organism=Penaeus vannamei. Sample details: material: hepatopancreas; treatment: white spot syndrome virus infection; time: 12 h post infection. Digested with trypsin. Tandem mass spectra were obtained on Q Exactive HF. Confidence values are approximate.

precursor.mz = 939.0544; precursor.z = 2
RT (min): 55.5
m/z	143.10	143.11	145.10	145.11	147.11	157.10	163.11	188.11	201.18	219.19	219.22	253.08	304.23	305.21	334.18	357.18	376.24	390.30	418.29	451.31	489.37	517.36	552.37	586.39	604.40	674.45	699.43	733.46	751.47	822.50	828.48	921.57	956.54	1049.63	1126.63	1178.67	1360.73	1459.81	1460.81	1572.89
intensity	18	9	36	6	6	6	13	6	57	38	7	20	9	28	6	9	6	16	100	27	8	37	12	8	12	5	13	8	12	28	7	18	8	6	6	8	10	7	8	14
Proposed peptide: (+304.21)-LVSFAVQEFTK(+304.21) (confidence 99%)
Mods: an iTRAQ 8-plex tag on the N-terminus and an iTRAQ 8-plex tag on K11; Molecular formula: C74[13C]14H141N19[15N]2O23; Intensity explained: 57%; Bond coverage: 10 of 10; Source protein: Juvenile hormone-inducible protein (C7M84_010602, A0A3R7M2E6); Position in protein: 67-77; Protein's organism: Penaeus vannamei; Order not shown by the fragments: none
Peak identities: 334.18 = internal VSF | 357.18 = internal VQE | 390.30 = a1 | 418.29 = b1 | 451.31 = y1 | 489.37 = a2 | 517.36 = b2 | 552.37 = y2 | 586.39 = b3-H2O | 604.40 = b3 | 699.43 = y3 | 733.46 = b4-H2O | 751.47 = b4 | 822.50 = b5 | 828.48 = y4 | 921.57 = b6 | 956.54 = y5 | 1049.63 = b7 | 1126.63 = y7 | 1178.67 = b8 | 1360.73 = y9 | 1459.81 = y10 | 1460.81 = y10 iso1